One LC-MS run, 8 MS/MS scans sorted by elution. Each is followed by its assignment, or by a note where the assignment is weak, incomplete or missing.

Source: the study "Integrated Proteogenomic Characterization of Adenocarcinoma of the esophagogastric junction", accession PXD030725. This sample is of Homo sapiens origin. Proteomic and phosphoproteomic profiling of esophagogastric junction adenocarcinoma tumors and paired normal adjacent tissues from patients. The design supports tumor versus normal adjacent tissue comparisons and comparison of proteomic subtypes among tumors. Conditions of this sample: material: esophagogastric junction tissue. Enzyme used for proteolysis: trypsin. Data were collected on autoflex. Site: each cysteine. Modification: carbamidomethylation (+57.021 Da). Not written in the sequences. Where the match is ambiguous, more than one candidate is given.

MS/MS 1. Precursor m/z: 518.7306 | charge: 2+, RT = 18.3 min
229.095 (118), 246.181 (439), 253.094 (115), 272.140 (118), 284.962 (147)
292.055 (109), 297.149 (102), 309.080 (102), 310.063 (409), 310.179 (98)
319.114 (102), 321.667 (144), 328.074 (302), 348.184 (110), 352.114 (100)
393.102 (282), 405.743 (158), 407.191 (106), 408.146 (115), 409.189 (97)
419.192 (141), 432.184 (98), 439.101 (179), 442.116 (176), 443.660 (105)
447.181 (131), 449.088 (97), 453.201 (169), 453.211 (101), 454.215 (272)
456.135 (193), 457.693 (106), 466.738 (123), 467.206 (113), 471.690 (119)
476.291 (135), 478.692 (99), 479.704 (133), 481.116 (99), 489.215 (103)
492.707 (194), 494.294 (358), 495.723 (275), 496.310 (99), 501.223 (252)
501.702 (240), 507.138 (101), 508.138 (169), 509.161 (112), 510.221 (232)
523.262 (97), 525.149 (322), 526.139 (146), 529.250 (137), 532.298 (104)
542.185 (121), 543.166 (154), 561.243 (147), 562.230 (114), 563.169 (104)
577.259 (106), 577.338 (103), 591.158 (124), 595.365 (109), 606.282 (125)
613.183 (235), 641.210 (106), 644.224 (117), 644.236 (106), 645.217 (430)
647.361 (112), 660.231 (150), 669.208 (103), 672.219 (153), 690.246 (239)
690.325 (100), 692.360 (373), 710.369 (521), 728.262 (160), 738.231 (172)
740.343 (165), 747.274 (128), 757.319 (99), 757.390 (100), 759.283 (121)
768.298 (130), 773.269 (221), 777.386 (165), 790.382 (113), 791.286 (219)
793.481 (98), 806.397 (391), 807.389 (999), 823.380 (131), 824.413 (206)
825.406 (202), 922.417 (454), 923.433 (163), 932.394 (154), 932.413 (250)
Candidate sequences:
  N[Ammonia-loss]DNDTFTVK [55%]
  NDN[Ammonia-loss]DTFTVK [15%]
  anything else [30%]
Annotation (first sequence):
246.181 y2
309.080 b3-H2O
310.063 b3-NH3
442.116 b4
476.291 y4-H2O
494.294 y4
510.221 p-NH3(2+)
525.149 b5-H2O
526.139 b5-NH3
543.166 b5
577.338 y5-H2O
672.219 b6-H2O
690.246 b6
692.360 y6-H2O
710.369 y6
773.269 b7-H2O
791.286 b7
806.397 y7-H2O
807.389 y7-NH3
824.413 y7
922.417 y8-NH3

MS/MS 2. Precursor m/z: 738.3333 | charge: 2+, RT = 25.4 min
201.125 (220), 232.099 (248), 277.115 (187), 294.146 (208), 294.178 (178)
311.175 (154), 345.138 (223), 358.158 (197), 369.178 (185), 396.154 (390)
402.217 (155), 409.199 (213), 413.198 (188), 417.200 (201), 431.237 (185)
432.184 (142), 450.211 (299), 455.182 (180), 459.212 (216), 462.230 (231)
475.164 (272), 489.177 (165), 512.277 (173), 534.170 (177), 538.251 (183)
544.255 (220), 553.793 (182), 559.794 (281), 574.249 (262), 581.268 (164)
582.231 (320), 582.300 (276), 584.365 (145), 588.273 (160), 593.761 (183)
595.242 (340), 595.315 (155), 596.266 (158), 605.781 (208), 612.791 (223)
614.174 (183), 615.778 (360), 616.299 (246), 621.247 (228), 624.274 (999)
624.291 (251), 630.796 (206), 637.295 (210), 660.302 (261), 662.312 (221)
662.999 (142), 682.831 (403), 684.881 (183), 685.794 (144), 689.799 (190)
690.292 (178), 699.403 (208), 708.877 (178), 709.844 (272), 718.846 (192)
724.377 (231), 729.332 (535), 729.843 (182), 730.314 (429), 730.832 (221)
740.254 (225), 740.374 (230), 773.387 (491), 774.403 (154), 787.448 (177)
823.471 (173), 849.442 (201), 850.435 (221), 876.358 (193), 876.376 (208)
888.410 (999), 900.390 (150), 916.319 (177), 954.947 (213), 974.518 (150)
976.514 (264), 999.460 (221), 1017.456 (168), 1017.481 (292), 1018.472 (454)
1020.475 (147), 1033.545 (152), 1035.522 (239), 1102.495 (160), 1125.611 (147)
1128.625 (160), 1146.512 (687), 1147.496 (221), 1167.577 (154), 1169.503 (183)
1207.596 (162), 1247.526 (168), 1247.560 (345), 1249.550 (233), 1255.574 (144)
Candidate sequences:
  EVTEEDLNN[Deamidated]HFK [70%]
  EVTEEDLN[Deamidated]NHFK [30%]
Annotation (first sequence):
201.125 a2
294.178 y2
358.158 internal-EDL
431.237 y3
459.212 b4
475.164 internal-TEED
624.274 y10(2+)
660.302 y5
729.332 p-H2O(2+)
773.387 y6
888.410 y7
999.460 y8-H2O
1017.456 y8
1146.512 y9
1247.560 y10

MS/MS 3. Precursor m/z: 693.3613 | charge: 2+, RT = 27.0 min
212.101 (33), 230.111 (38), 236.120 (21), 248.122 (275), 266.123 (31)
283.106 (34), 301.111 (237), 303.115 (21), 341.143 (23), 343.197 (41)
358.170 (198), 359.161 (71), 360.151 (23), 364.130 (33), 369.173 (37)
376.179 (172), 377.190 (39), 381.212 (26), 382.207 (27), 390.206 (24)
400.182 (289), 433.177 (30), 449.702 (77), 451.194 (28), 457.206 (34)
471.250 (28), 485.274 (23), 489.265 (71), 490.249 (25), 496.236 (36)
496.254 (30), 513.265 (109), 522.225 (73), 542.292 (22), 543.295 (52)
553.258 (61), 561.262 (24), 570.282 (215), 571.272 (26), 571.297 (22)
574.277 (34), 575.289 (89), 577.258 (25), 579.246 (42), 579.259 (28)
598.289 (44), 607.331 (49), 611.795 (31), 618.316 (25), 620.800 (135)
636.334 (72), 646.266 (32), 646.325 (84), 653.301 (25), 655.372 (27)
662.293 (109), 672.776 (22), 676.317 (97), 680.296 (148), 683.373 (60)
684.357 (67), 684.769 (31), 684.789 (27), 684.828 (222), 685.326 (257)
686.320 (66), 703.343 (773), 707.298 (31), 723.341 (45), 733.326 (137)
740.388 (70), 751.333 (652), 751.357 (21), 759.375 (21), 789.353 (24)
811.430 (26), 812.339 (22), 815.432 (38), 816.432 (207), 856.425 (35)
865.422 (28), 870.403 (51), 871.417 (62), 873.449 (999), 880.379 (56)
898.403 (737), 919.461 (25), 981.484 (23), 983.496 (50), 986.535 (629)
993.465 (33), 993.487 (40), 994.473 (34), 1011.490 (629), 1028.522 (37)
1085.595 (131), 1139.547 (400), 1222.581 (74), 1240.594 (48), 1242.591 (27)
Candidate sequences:
  N[Deamidated]GQVIGIGAGQQSR [75%]
  NGQ[Deamidated]VIGIGAGQQSR [10%]
Annotation (first sequence):
283.106 b3-H2O
301.111 b3
390.206 y3
400.182 b4
496.236 b5-NH3
513.265 b5
542.292 a6
553.258 b6-NH3
570.282 b6
575.289 y5
607.331 y12(2+)
646.325 y6
655.372 a7
683.373 b7
684.357 p-H2O(2+)
685.326 y7-H2O
686.320 y7-NH3
703.343 y7
740.388 b8
811.430 b9
816.432 y8
856.425 y9-NH3
873.449 y9
986.535 y10
1085.595 y11

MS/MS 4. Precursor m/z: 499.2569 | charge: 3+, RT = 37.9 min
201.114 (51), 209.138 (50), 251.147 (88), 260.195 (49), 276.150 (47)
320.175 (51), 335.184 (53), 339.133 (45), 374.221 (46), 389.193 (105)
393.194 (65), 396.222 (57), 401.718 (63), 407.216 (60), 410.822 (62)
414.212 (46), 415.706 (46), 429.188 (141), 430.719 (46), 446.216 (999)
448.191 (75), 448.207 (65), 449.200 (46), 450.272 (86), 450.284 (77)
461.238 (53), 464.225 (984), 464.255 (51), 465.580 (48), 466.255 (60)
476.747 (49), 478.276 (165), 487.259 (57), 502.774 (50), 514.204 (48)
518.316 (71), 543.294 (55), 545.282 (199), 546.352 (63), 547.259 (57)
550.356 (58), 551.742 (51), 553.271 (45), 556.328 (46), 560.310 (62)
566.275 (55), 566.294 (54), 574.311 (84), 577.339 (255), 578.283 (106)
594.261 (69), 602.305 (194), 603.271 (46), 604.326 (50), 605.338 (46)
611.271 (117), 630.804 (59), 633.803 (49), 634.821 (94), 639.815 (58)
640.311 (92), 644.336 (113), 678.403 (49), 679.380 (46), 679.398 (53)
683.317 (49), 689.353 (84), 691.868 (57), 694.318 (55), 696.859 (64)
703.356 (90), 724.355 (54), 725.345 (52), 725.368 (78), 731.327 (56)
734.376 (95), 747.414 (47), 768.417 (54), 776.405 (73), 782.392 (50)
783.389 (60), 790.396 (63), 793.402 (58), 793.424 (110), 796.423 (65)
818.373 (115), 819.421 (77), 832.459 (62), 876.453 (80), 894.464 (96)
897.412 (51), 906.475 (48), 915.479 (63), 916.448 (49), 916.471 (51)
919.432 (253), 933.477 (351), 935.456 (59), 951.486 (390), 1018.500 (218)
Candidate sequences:
  NLLHVTDTGVGMT[Dehydrated]R [85%]
  anything else [15%]
Theoretical neutral mass: 1494.7613 Da; Intensity explained: 44%
Annotation:
251.147 internal-LH
389.193 y3
429.188 y4-NH3
446.216 y4
450.284 a4
478.276 b4
545.282 y5
560.310 b5-NH3
577.339 b5
578.283 y11(2+)
602.305 y6
634.821 y12(2+)
678.403 b6
703.356 y7
776.405 b7-NH3
793.424 b7
818.373 y8
876.453 b8-H2O
894.464 b8
919.432 y9
933.477 b9-H2O
951.486 b9
1018.500 y10

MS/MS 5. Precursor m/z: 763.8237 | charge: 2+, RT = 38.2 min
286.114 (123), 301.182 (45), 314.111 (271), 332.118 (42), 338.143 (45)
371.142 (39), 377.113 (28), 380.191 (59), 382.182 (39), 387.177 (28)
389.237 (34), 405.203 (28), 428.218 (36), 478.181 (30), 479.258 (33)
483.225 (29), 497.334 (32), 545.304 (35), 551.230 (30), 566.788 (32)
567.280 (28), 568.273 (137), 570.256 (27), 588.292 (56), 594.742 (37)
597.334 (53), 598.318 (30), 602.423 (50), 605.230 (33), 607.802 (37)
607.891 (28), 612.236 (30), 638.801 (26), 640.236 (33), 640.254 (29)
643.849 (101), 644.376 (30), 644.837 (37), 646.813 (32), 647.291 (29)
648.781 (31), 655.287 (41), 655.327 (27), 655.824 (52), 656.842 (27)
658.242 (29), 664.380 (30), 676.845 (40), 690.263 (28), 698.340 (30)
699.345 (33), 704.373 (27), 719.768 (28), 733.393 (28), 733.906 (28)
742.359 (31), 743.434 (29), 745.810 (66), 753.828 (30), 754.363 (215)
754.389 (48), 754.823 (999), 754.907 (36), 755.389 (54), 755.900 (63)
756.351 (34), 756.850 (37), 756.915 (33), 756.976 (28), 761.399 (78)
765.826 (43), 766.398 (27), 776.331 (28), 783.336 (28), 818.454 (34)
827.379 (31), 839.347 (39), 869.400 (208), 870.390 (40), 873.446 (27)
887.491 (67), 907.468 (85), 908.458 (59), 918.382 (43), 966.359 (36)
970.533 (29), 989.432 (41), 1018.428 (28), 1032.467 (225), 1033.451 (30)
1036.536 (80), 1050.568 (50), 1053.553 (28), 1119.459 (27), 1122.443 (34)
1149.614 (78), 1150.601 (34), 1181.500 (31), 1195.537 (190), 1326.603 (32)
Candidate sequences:
  W[Oxidation]EYYDSVYTER [65%]
  anything else [35%]
Annotation:
314.111 b2-H2O
332.118 b2
405.203 y3
568.273 y4
640.236 b4-H2O
658.242 b4
754.363 y6
754.823 p-H2O(2+)
869.400 y7
1032.467 y8
1122.443 b8
1195.537 y9

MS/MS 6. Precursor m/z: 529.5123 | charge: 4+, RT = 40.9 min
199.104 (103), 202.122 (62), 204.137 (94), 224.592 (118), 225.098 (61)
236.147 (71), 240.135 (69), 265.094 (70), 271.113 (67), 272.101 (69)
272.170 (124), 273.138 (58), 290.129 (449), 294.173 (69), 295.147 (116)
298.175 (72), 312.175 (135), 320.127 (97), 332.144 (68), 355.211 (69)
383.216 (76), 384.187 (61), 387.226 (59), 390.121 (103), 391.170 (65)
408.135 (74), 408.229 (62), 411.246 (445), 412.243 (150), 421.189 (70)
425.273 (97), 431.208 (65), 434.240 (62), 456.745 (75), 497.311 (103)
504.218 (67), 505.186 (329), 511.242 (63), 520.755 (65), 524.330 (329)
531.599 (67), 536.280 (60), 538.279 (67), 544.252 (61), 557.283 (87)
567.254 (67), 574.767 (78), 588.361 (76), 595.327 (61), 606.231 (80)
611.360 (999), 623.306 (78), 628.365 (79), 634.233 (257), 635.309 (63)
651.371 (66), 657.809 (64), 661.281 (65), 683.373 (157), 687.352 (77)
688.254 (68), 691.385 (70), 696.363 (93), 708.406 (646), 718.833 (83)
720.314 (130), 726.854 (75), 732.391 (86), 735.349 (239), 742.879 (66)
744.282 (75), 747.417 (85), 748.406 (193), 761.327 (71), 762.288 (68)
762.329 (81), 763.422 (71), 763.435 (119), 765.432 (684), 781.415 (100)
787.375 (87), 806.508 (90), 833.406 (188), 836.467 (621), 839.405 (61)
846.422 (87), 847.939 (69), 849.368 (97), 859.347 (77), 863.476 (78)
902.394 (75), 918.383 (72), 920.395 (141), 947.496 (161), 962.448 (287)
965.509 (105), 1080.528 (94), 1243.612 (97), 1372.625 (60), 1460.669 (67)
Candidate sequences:
  MWISKPEYDEAGPSIVHR [99%]
Theoretical neutral mass: 2114.0255 Da; Intensity explained: 53%
Annotation:
290.129 a2
295.147 y2-NH3
298.175 internal-PSI
312.175 y2
383.216 y7(2+)
408.135 internal-EYD
411.246 y3
431.208 b3
505.186 internal-PEYD
524.330 y4
567.254 b9-NH3(2+)
611.360 y5
634.233 internal-PEYDE
691.385 y6-NH3
708.406 y6
726.854 y13-NH3(2+)
735.349 y13(2+)
747.417 y7-H2O
748.406 y7-NH3
765.432 y7
836.467 y8
947.496 y9-H2O
962.448 b17-NH3(2+)
965.509 y9
1080.528 y10
1243.612 y11
1372.625 y12

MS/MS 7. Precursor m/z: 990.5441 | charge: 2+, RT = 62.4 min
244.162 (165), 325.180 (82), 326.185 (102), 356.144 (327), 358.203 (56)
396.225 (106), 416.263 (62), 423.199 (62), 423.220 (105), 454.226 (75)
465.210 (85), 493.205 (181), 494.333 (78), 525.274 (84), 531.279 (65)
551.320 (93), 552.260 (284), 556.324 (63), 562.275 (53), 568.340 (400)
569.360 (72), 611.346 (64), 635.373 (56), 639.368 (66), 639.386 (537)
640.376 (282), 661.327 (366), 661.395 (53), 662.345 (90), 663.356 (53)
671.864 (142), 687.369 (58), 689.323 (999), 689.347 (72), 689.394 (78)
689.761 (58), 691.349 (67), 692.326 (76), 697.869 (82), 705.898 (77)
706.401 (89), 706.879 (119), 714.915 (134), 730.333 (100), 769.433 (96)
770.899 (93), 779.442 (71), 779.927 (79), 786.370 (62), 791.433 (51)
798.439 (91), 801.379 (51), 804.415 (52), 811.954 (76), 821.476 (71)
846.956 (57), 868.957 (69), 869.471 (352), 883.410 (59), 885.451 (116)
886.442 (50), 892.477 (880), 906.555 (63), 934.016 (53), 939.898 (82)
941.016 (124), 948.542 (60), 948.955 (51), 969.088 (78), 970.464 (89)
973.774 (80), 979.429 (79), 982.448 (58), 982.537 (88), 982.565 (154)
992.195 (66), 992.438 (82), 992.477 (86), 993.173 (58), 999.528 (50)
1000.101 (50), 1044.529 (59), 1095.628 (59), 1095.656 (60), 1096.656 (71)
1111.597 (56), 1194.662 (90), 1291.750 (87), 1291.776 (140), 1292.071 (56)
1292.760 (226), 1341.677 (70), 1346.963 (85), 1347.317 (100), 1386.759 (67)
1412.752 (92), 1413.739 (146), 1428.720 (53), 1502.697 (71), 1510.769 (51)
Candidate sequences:
  [Delta:H(2)C(2)]-VAPEEHPVLLTEAPLNPK [70%]
  anything else [30%]
Annotation:
244.162 y2
356.144 internal-PEE
358.203 y3
423.220 b4
493.205 internal-PEEH
551.320 y5-NH3
552.260 b5
568.340 y5
639.386 y6
661.327 a6
662.345 b12-H2O(2+)
689.323 b6
697.869 b13-H2O(2+)
705.898 y13-H2O(2+)
706.401 y13-NH3(2+)
706.879 b13(2+)
714.915 y13(2+)
779.442 y14(2+)
786.370 b7
811.954 b15(2+)
868.957 b16(2+)
869.471 y8
885.451 b8
892.477 y16(2+)
982.565 y9
1095.628 y10
1111.597 b10
1194.662 b11-H2O
1291.750 y12
1341.677 b12
1412.752 b13

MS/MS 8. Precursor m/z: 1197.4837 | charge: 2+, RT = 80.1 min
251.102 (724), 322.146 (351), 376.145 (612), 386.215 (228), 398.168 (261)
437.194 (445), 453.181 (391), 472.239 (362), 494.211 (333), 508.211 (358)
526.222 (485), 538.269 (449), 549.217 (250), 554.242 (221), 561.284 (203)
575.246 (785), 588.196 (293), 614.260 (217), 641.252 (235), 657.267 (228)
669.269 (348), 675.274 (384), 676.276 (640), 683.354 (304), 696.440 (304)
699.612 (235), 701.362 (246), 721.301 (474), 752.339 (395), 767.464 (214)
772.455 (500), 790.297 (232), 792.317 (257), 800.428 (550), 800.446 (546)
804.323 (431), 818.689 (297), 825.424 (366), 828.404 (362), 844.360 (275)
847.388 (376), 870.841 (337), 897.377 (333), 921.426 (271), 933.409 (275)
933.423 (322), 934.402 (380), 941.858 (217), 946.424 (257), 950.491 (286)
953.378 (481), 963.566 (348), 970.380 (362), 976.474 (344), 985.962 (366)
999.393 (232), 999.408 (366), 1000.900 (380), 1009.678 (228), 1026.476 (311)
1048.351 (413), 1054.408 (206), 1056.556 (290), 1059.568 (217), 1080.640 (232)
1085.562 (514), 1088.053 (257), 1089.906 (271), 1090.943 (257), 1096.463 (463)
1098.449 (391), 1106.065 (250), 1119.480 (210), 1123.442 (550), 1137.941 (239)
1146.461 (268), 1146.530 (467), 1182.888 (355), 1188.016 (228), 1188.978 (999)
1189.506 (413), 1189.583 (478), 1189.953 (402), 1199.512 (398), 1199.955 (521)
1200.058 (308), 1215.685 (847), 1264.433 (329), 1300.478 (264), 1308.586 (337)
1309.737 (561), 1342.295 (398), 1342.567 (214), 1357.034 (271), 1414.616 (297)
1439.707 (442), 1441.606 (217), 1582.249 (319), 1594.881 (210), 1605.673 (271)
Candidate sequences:
  AQPYDPNFYDETYDYGGFTM [90%]
Theoretical neutral mass: 2392.9470 Da; Intensity explained: 17%
Annotation:
251.102 y2
398.168 y3
437.194 y4-H2O
494.211 y5-H2O
575.246 b5
657.267 y6-H2O
675.274 y6
790.297 y7
933.409 b8
953.378 y8
1054.408 y9
1096.463 b9
1188.978 p-NH3(2+)
1441.606 b12